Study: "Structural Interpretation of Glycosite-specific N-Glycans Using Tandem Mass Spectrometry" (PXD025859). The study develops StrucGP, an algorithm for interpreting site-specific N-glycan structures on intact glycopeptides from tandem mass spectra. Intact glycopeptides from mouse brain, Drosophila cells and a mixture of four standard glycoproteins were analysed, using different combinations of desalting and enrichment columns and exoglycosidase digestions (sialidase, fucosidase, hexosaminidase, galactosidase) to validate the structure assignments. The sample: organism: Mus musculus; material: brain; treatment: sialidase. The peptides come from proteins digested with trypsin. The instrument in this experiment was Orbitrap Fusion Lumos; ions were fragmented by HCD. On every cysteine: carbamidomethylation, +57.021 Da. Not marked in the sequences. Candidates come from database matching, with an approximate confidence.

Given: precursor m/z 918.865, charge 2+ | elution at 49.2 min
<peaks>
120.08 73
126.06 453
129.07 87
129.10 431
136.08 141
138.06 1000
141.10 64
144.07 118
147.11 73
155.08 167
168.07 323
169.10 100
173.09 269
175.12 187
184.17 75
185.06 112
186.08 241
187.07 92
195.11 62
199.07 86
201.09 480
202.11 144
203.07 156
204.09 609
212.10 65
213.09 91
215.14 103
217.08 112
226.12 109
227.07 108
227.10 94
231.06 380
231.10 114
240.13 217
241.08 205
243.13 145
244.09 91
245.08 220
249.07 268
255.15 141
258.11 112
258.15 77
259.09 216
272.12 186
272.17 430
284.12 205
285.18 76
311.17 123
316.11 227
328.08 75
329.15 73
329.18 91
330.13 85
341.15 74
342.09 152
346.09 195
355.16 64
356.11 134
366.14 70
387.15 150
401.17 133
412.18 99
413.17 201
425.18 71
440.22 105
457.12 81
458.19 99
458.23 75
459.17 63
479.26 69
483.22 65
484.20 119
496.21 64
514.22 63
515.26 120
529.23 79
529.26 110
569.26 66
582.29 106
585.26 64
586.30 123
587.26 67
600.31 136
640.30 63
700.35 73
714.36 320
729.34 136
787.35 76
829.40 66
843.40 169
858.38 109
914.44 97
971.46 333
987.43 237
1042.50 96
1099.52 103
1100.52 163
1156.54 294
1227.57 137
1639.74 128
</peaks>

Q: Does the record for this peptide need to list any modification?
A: No.

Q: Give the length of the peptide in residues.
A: 16 residues long.

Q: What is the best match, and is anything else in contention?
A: AEAEKAEEELEEDDDD [99%]

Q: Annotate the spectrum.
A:
173.09,a2
201.09,b2
231.06,y2-H2O
249.07,y2
272.12,b3
346.09,y3-H2O
401.17,b4
529.26,b5
582.29,b6-H2O
600.31,b6
729.34,b7
858.38,b8
987.43,b9
1100.52,b10

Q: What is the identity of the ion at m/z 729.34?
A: m/z 729.34 is labelled b7, which refers to the first 7 residues (AEAEKAE), charge 1+.

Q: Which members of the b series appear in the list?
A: b2, b3, b4, b5, b6, b7, b8, b9 and b10.

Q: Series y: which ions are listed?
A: y2.